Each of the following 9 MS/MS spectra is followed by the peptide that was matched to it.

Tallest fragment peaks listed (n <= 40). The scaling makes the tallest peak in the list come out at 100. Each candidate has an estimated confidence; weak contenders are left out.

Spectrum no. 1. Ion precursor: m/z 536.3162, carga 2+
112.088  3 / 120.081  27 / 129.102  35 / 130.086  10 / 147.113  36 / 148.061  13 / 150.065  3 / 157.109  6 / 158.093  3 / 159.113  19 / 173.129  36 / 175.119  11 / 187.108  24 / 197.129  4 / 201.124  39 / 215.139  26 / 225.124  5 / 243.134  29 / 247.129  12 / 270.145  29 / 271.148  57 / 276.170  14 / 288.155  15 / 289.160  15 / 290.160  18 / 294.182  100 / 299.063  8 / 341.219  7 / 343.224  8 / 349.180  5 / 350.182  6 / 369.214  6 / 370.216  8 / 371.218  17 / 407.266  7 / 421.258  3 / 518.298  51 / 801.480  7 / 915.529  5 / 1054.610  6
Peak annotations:
ion	m/z
y_1 +R	175.119
y_2 +T	276.170
y_7	801.480
y_8 +N	915.529
b_2 +RN	271.148
y_1-H2O	157.109
y_1-NH3	158.093
R-NH3 immonium	112.088
Ranking:
- RNPLITTTR (90%)
Formula: C45H82N16O14 | Calculated mass: 1070.6196 Da | Mass error: -1.7 ppm

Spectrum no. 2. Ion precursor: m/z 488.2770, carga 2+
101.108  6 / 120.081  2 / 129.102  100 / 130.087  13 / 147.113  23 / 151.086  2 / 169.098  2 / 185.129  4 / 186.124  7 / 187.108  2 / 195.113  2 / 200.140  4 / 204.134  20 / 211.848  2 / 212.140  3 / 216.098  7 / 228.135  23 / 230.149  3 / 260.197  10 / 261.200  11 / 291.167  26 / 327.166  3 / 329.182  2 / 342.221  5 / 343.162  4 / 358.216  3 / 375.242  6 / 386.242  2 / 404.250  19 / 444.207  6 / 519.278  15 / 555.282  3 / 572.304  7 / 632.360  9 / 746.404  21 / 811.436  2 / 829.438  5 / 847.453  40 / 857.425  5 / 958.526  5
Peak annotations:
ion	m/z
y_1 +K	147.113
y_2 +G	204.134
y_3 +S	291.167
y_4 +L	404.250
y_5 +D	519.278
y_6 +I	632.360
y_7 +N	746.404
y_8 +T	847.453
b_2 +KT	230.149
b_5 +NID	572.304
b_8 +LSG	829.438
y_1-H2O	129.102
y_1-NH3	130.087
y_2-H2O	186.124
y_2-NH3	187.108
y_4-H2O	386.242
b_2-H2O	212.140
b_3-NH3	327.166
b_5-NH3	555.282
b_8-H2O	811.436
a_1	101.108
internal NI-CO	200.140
internal TN	216.098
internal NI	228.135
internal TNI	329.182
internal NID	343.162
internal TNID	444.207
Ranking:
- KTNIDLSGK (99%)
Formula: C41H74N12O15 | Calculated mass: 974.5397 Da | Mass error: -0.2 ppm

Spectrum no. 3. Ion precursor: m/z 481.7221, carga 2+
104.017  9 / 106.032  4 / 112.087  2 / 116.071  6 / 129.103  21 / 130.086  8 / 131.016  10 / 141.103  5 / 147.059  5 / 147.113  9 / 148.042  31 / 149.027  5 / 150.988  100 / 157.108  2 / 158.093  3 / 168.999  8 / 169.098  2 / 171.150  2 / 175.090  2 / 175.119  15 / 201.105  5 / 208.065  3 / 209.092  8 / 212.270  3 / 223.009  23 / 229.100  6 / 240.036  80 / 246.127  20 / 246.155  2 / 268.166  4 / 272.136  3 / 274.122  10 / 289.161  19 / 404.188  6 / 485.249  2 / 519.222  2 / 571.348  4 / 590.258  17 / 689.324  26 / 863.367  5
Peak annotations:
ion	m/z
y_1 +R	175.119
y_2 +N	289.161
y_3 +D	404.188
y_5 +AD	590.258
y_6 +V	689.324
y_7 +C[+71.0371]	863.367
b_2 +VC[+71.0371]	274.122
y_1-H2O	157.108
y_1-NH3	158.093
y_2-NH3	272.136
a_2	246.127
R-NH3 immonium	112.087
Ranking:
- VC[+71.0371]VADDNR (90%)

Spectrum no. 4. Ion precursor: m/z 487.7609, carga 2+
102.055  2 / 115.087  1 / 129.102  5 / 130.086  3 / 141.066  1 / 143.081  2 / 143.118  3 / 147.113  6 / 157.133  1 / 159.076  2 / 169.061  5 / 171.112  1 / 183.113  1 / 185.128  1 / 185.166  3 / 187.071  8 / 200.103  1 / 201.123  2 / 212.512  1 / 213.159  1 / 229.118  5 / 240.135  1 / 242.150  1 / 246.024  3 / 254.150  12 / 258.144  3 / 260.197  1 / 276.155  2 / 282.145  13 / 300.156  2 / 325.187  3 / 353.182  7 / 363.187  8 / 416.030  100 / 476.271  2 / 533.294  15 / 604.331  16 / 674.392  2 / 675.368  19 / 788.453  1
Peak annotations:
ion	m/z
y_1 +K	147.113
y_2 +E	276.155
y_3 +S	363.187
y_4 +L	476.271
y_5 +G	533.294
y_6 +A	604.331
y_7 +A	675.368
y_8 +I	788.453
b_2 +EG	187.071
b_3 +I	300.156
y_1-H2O	129.102
y_1-NH3	130.086
y_2-H2O	258.144
b_2-H2O	169.061
b_3-H2O	282.145
b_4-H2O	353.182
a_1	102.055
a_2	159.076
internal AA-CO	115.087
internal AA	143.081
internal GI-CO	143.118
internal IA-CO	157.133
internal GI	171.112
internal LS-H2O	183.113
internal IA	185.128
internal AAG	200.103
internal LS	201.123
internal GIA	242.150
Ranking:
- EGIAAGLSEK (99%)
Formula: C41H71N11O16 | Calculated mass: 973.5080 Da | Mass error: -0.8 ppm

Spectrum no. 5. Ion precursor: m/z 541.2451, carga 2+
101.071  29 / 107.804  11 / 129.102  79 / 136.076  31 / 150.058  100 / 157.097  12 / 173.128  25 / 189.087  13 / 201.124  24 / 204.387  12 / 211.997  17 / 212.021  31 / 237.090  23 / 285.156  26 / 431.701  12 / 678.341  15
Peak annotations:
ion	m/z
y_1 +M	150.058
y_2 +S	237.090
b_2 +GV	157.097
b_3 +Q	285.156
a_2	129.102
internal TS	189.087
Q immonium	101.071
Ranking:
- GVQATSATESM (90%)
Formula: C42H72N12O19S | Calculated mass: 1080.4757 Da | Mass error: -0.1 ppm

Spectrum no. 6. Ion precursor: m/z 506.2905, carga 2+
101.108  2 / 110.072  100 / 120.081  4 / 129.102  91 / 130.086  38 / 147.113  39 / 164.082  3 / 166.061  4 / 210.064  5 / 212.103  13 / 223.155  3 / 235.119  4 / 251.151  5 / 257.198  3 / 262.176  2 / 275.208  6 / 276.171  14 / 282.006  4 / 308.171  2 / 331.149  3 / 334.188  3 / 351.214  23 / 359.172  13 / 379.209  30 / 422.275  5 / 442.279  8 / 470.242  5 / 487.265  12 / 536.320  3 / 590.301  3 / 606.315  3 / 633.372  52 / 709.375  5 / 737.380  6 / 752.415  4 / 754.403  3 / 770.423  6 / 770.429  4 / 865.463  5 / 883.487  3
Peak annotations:
ion	m/z
y_1 +K	147.113
y_2 +K	275.208
y_3 +F	422.275
y_4 +N	536.320
y_5 +P	633.372
y_6 +H	770.429
b_4	379.209
b_6 +PN	590.301
b_7 +F	737.380
b_8 +K	865.463
y_1-H2O	129.102
y_1-NH3	130.086
y_2-H2O	257.198
a_4	351.214
a_7	709.375
internal PN	212.103
internal IH-CO	223.155
internal HP	235.119
internal IH	251.151
internal FK	276.171
internal GIH	308.171
internal PNF	359.172
internal PNFK	487.265
K immonium	101.108
H immonium	110.072
F immonium	120.081
Ranking:
- AGIHPNFKK (99%)
Formula: C47H74N14O11 | Calculated mass: 1010.5661 Da | Mass error: +0.3 ppm

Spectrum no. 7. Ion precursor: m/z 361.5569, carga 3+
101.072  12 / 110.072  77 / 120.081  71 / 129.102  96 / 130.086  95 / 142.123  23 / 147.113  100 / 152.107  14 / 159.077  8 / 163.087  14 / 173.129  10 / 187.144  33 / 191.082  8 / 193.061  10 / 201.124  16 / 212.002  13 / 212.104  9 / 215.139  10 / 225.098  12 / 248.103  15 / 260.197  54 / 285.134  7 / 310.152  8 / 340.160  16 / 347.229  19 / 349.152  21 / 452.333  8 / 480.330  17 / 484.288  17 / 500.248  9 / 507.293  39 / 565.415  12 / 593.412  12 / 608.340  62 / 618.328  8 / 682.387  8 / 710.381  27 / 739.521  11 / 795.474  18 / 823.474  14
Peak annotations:
ion	m/z
y_1 +K	147.113
y_2 +I	260.197
y_3^2 +L	187.144
y_6 +IRP	739.521
b_6	710.381
b_7 +L	823.474
y_1-H2O	129.102
y_1-NH3	130.086
a_2	201.124
a_6	682.387
a_7	795.474
internal IRPL	480.330
internal DDIR	500.248
Ranking:
- LDDIRPLIK (99%)
Formula: C49H87N13O14 | Calculated mass: 1081.6495 Da | Mass error: -0.6 ppm

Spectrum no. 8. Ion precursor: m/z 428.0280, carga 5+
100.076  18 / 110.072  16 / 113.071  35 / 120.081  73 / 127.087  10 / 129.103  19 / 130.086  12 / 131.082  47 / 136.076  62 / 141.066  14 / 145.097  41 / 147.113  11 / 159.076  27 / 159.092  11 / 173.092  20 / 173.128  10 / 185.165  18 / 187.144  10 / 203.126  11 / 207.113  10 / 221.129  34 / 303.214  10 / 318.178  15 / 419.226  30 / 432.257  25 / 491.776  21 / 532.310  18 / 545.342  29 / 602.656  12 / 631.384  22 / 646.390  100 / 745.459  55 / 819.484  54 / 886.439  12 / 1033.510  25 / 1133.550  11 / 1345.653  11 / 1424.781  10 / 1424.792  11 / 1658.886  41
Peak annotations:
ion	m/z
y_1 +K	147.113
y_2 +R	303.214
y_3 +E	432.257
y_4 +L	545.342
y_5 +T	646.390
y_6 +V	745.459
y_12	1424.781
y_14 +SF	1658.886
y_15^3 +F	602.656
b_2 +GT	159.076
y_1-H2O	129.103
y_1-NH3	130.086
b_2-H2O	141.066
a_2	131.082
internal TA-CO	145.097
internal TA	173.092
H immonium	110.072
F immonium	120.081
Ranking:
- GTATFSFHKDEGIVTLERK (99%)
Formula: C95H150N26O30 | Calculated mass: 2135.1011 Da | Mass error: +1.2 ppm

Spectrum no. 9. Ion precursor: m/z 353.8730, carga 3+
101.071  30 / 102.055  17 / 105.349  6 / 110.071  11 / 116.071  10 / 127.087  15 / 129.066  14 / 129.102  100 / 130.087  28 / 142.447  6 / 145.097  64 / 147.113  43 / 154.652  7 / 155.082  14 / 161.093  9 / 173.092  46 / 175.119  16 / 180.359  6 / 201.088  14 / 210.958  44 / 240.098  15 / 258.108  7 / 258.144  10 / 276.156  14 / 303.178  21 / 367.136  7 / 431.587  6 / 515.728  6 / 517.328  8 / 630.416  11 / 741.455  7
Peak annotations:
ion	m/z
y_1 +K	147.113
y_2 +E	276.156
y_4 +KL	517.328
y_5 +I	630.416
b_2 +TA	173.092
y_1-H2O	129.102
y_1-NH3	130.087
y_2-H2O	258.144
y_6-NH3	741.455
b_2-H2O	155.082
a_2	145.097
Q immonium	101.071
E immonium	102.055
Ranking:
- TAEQIKLEK (99%)
Formula: C46H82N12O16 | Calculated mass: 1058.5972 Da | Mass error: -0.0 ppm

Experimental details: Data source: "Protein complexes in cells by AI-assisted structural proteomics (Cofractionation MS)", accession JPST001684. The sample material stems from Bacillus subtilis subsp. subtilis str. 168. The peptides result from digestion with trypsin. Mass spectrometer: Q Exactive.